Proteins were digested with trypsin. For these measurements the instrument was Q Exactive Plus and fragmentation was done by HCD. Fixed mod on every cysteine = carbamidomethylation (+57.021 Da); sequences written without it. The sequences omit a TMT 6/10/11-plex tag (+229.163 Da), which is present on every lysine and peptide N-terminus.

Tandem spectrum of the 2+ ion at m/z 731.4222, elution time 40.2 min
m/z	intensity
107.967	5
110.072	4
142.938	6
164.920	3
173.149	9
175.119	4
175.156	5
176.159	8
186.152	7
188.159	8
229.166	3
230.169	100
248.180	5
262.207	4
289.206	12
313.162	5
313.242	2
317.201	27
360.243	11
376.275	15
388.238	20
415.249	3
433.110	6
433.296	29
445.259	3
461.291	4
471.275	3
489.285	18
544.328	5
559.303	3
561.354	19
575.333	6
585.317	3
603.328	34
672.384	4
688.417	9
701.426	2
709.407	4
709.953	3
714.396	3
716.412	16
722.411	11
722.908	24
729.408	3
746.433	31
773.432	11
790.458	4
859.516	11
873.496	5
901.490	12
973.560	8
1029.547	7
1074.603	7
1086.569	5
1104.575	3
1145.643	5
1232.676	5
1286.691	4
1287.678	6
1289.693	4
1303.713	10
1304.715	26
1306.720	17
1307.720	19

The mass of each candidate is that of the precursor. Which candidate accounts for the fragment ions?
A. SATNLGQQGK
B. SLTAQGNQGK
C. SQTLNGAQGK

Answer: A

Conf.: 0.99
Peak assignments:
230.169 cleaved tag
289.206 a1
317.201 b1
360.243 a2
376.275 y1
388.238 b2
433.296 y2
461.291 a3
471.275 b3-H2O
489.285 b3
544.328 y3-NH3
561.354 y3
575.333 a4
585.317 b4-H2O
603.328 b4
672.384 y4-NH3
688.417 a5
716.412 b5
722.411 precursor-H2O^2+
722.908 precursor-NH3^2+
729.408 y5-NH3
746.433 y5
773.432 b6
859.516 y6
873.496 a7
901.490 b7
973.560 y7
1029.547 b8
1074.603 y8
1086.569 b9
1145.643 y9